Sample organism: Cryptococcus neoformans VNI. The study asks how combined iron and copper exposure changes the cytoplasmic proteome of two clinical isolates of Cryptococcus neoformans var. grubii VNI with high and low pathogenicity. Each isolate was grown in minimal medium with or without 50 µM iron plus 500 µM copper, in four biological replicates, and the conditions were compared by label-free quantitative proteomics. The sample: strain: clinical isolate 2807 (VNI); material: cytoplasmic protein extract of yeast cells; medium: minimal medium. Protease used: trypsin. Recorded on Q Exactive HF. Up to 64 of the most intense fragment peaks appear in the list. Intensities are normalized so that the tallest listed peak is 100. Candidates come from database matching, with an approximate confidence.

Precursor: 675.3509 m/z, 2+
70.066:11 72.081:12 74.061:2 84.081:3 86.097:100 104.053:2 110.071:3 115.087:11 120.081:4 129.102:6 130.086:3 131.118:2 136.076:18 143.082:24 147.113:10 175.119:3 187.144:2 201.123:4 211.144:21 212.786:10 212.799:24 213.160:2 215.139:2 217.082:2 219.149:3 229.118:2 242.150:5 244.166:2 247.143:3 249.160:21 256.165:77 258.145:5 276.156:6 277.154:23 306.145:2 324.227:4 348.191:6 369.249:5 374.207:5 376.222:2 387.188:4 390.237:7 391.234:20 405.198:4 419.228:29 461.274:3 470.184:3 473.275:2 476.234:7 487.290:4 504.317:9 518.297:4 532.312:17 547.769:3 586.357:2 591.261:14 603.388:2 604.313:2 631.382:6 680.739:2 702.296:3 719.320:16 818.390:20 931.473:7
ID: AALYLVQDAEEK
Confidence in the match: almost certain, 99%
Modified residues: none
Chemical formula: C60H96N14O21
Precursor mass error: -0.1 ppm
Intensity explained: 78%
Backbone bonds with an ion: 10 of 11
Organism: Cryptococcus neoformans
Observed mass: 1348.687 Da
Order not fixed by the main ion series: none
Marked peaks: 147.113 y1+ | 276.156 y2+ | 405.198 y3+ | 476.234 y4+ | 591.261 y5+ | 719.320 y6+ | 818.390 y7+ | 931.473 y8+ | 547.769 y9++ | 604.313 y10++ | 143.082 b2+ | 256.165 b3+ | 419.228 b4+ | 532.312 b5+ | 631.382 b6+ | 129.102 y1-H2O+ | 130.086 y1-NH3+ | 258.145 y2-H2O+ | 387.188 y3-H2O+ | 702.296 y6-NH3+ | 115.087 a2+ | 391.234 a4+ | 504.317 a5+ | 603.388 a6+ | 213.160 internal LV | 249.160 internal LY-CO | 277.154 internal LY | 348.191 internal ALY | 376.222 internal YLV | 390.237 internal LYL | 461.274 internal ALYL | 72.081 immonium V | 84.081 immonium K-NH3 | 86.097 immonium L/I | 136.076 immonium Y